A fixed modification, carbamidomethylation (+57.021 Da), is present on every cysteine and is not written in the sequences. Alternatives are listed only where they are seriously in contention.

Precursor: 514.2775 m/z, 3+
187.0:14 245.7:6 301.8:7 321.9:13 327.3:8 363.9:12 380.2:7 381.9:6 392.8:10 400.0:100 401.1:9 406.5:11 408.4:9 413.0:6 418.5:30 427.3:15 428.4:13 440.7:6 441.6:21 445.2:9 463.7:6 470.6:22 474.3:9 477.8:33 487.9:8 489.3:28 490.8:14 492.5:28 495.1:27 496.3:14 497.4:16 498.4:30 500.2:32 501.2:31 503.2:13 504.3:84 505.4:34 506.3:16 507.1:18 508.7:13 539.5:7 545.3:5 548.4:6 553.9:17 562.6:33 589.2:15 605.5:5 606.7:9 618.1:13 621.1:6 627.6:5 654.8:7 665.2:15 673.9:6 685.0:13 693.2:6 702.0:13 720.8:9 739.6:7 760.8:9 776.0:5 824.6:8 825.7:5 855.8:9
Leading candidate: IPEGRTGAVAGDGGKR - uncertain
Explained peaks:
589.2 y6
495.1 y11^2+
441.6 b9^2+
562.6 b12^2+
553.9 b12-18^2+

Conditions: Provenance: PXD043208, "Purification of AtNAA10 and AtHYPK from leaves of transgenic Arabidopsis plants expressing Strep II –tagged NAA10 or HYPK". The sample was sourced from Arabidopsis thaliana. Sample details: material: leaf; time: 6 weeks after germination; medium: soil, short-day; extract: Strep-Tactin XT affinity pull-down eluate. Cleavage enzyme: trypsin. Fragmentation by CID; spectra measured on Q Exactive HF. Fragment masses are of low resolution, good to about 0.5 m/z.